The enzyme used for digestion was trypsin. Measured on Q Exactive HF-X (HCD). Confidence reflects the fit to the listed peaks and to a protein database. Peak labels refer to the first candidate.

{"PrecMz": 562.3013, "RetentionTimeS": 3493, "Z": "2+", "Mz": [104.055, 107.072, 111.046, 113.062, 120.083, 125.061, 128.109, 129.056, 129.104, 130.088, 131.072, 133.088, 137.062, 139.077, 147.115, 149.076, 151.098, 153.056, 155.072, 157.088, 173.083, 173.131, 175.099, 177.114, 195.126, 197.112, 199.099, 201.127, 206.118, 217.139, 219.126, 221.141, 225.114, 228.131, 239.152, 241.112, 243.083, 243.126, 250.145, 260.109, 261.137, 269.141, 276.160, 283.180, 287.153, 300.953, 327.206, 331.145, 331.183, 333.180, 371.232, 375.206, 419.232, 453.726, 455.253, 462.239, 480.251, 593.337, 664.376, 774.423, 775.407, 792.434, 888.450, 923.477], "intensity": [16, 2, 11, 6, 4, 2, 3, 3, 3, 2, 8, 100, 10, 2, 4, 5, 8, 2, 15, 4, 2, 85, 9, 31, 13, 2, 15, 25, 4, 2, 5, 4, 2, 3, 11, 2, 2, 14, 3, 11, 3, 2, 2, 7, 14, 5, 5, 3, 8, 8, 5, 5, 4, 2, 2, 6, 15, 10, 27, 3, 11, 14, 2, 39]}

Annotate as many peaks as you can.
147.115 y1
276.160 y2
333.180 y3
480.251 y4
593.337 y5
664.376 y6
792.434 y7
923.477 y8
462.239 y8^2
201.127 b2
129.104 y1-18
130.088 y1-17
774.423 y7-18
775.407 y7-17
453.726 y8-17^2
173.131 a2
260.109 MQ internal
331.145 MQA internal
104.055 imm M
120.083 imm F

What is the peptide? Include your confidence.
SIMQALFGEK
Reliability: 0.99